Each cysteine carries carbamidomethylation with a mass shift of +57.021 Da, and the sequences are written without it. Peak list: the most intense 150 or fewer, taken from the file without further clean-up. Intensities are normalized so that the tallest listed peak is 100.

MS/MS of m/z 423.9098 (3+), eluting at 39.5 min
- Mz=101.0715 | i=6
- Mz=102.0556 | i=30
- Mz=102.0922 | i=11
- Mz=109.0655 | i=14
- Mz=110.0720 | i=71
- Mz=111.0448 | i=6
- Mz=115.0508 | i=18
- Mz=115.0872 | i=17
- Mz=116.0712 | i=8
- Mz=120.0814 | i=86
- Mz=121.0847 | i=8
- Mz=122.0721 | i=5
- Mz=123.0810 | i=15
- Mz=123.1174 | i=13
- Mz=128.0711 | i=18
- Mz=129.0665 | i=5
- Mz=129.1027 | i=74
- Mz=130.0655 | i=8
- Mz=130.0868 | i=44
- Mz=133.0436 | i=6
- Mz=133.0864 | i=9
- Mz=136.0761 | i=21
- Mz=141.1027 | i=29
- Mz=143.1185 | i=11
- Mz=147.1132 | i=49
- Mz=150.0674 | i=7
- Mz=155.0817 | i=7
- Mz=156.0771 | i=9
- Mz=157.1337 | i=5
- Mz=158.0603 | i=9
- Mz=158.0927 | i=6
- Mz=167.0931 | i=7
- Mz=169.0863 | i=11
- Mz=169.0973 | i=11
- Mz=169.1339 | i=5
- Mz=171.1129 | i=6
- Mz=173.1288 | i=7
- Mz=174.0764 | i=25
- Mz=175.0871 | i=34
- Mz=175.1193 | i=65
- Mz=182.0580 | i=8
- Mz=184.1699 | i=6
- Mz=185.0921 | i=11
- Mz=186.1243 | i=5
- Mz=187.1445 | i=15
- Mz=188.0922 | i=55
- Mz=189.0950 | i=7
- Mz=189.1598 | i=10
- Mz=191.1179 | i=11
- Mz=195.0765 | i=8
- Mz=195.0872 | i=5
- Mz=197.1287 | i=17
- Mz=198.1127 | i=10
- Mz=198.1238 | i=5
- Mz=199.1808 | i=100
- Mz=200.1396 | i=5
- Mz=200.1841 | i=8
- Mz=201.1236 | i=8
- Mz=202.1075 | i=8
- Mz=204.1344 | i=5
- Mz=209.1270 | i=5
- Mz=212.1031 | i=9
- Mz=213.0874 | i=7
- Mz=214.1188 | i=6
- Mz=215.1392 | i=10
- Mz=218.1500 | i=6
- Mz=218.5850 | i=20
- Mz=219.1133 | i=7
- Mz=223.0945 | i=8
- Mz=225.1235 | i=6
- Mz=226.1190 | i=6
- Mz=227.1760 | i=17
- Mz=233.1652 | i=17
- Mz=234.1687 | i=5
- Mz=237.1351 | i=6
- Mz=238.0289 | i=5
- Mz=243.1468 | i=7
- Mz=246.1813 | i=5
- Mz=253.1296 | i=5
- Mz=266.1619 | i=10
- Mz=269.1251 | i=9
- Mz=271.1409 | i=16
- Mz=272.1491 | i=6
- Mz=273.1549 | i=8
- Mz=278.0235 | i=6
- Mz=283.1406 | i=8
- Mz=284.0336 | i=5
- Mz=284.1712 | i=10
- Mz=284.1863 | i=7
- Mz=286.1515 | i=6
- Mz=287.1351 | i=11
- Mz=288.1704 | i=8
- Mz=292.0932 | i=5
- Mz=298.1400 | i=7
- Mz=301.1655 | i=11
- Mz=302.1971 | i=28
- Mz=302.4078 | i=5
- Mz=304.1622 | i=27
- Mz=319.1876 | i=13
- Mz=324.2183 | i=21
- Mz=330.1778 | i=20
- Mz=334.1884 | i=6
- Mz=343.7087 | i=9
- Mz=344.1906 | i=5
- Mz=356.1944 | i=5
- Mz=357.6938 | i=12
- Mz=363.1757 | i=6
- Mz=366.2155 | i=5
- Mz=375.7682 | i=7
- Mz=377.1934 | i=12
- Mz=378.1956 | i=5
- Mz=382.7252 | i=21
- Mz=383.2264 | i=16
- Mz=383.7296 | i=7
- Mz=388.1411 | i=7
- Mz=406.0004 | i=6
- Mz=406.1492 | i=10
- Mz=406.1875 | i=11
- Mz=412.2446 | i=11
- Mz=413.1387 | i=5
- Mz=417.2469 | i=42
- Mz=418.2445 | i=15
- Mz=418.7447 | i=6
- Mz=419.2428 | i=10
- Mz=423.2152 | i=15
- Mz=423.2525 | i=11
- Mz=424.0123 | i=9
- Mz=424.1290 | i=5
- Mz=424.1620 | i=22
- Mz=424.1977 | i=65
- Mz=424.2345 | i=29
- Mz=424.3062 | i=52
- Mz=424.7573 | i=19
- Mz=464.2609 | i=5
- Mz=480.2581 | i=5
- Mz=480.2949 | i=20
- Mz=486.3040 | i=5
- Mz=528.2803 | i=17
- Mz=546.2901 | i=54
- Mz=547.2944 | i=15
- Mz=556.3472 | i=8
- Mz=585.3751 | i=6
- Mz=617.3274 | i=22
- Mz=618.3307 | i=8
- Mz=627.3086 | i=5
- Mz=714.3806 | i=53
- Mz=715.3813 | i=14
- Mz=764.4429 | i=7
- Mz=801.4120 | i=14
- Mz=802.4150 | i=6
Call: LIK(gg)SPAEIER - almost certain, 99%
PTMs: a diglycine remnant of ubiquitin on K3
Calculated mass: 1268.7088 Da
Mass error: -1.0 ppm
Explained intensity: 25%
Bond coverage: 8 of 9
Organism: Homo sapiens
Peak annotations:
imm E 102.0556
y1-NH3 158.0927
y1 175.1193
a2 199.1808
a2 isotope 200.1841
y3++ 209.1270
b2 227.1760
y2-H2O 286.1515
y2-NH3 287.1351
PAE internal 298.1400
y2 304.1622
y6++ 357.6938
y3 417.2469
y4-H2O 528.2803
y4 546.2901
y4 isotope 547.2944
b4 556.3472
y5 617.3274
y5 isotope 618.3307
y6 714.3806
y6 isotope 715.3813
y7 801.4120
y7 isotope 802.4150

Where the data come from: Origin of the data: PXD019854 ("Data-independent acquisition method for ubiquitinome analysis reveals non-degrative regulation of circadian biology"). Sample species: Homo sapiens. Sample conditions: strain: U2OS; material: cells; treatment: MG132 (proteasome inhibitor); dose: 10 µM; time: 4 h; medium: DMEM with 10% fetal bovine serum; extract: diGly (K-ε-GG) antibody enrichment; fraction: pool P1. Peptides were produced with trypsin as the protease. Instrument: Q Exactive (fragmentation by HCD).